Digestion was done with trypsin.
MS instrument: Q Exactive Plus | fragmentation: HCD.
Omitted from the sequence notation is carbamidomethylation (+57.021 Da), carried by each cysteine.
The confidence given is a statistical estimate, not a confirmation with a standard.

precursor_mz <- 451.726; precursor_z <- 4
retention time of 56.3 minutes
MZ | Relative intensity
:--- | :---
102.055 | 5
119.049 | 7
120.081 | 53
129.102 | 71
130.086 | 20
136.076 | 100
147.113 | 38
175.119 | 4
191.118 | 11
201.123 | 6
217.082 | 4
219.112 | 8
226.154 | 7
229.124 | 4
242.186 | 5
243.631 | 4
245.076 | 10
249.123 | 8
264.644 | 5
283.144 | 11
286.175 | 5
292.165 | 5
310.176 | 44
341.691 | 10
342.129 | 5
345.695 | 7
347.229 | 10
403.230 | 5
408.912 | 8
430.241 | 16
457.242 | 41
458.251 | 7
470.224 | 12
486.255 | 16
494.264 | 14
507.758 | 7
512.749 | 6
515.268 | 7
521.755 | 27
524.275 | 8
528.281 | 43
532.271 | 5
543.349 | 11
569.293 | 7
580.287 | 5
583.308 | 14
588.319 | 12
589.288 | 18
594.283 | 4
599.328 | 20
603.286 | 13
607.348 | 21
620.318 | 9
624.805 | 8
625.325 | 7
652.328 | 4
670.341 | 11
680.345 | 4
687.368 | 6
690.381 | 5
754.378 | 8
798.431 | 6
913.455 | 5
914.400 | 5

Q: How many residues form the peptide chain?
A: The peptide has 15 residues.

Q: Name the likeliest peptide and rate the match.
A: KPEDISKDEYAAFYK 99%

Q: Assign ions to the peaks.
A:
| m/z | ion |
|---|---|
| 102.055 | imm E |
| 120.081 | imm F |
| 129.102 | y1-H2O |
| 130.086 | y1-NH3 |
| 136.076 | imm Y |
| 147.113 | y1 |
| 191.118 | internal-AF-CO |
| 201.123 | internal-IS |
| 217.082 | internal-ED-CO |
| 219.112 | internal-AF |
| 226.154 | b2 |
| 229.124 | y3++ |
| 245.076 | internal-ED |
| 264.644 | y4++ |
| 292.165 | y2-H2O |
| 310.176 | y2 |
| 342.129 | internal-PED |
| 457.242 | y3 |
| 470.224 | b4 |
| 512.749 | b9-H2O++ |
| 521.755 | b9++ |
| 528.281 | y4 |
| 583.308 | b5 |
| 594.283 | b10-H2O++ |
| 603.286 | b10++ |
| 652.328 | b6-H2O |
| 670.341 | b6 |
| 798.431 | b7 |
| 913.455 | b8 |
Further peaks fit a co-eluting peptide: LKEDIM[Oxidation]LM[Oxidation]SLK (3+, m/z 451.58): b2 242.186, y3 347.229, b4 486.255, y4 494.264, y5 607.348, y6 754.378